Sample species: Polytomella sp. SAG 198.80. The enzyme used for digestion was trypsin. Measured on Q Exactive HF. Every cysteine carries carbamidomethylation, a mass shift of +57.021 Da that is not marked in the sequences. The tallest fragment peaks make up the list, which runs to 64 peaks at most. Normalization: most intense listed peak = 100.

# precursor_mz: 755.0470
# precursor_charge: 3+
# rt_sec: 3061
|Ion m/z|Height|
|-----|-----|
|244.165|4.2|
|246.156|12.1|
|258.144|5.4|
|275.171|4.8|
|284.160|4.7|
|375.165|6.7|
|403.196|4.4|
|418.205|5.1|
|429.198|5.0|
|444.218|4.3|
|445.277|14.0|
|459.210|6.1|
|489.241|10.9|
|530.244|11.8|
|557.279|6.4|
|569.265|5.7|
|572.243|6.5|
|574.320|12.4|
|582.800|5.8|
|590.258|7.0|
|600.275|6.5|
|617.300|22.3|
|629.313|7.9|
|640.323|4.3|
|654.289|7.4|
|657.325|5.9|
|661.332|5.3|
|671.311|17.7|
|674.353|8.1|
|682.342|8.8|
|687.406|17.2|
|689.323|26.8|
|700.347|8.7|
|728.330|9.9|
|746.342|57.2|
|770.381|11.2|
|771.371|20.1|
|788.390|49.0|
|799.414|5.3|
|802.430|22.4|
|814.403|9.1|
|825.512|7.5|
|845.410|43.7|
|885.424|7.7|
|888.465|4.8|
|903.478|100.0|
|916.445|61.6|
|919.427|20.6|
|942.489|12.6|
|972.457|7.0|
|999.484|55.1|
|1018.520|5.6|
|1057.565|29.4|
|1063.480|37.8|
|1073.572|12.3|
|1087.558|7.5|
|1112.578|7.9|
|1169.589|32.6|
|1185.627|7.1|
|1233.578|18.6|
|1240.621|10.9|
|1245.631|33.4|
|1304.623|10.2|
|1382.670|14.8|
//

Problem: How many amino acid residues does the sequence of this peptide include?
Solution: The peptide has 23 residues.

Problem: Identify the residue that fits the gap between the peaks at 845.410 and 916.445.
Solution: Gap: 71.035 | Match: alanine (A) | Residue mass: 71.037

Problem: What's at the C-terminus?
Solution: It is arginine (R).

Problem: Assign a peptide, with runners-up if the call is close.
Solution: STLTDSLVAAAGIM[Oxidation]AVEQAGDAR
Assignment confidence: 99%
Could also be: -

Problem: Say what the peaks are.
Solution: 916.445 [y9] | 746.342 [y7] | 999.484 [y10-CH4SO] | 845.410 [y8] | 1063.480 [y10] | 1169.589 [y12-CH4SO] | 617.300 [y6] | 1233.578 [y12] | 246.156 [y2] | 489.241 [y5] | 1240.621 [y13-CH4SO] | 1304.623 [y13] | 728.330 [y7-H2O] | 700.347 [b7-H2O] | 1087.558 [b12] | 600.275 [y6-NH3] | 799.414 [b8-H2O] | 418.205 [y4] | 888.465 [b9] | 284.160 [b3-H2O]

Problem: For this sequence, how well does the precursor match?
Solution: m/z (calc) = 755.0460; error = +1.3 ppm.

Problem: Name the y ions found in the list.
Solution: y2, y4, y5, y6, y7, y8, y9, y10, y12 and y13.

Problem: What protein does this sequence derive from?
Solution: Elongation factor Tu, chloroplastic (PPAR00522_LOCUS3207, A0A6U0UDS7, Polytomella parva), residues 33 to 55.

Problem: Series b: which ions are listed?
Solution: b9 and b12.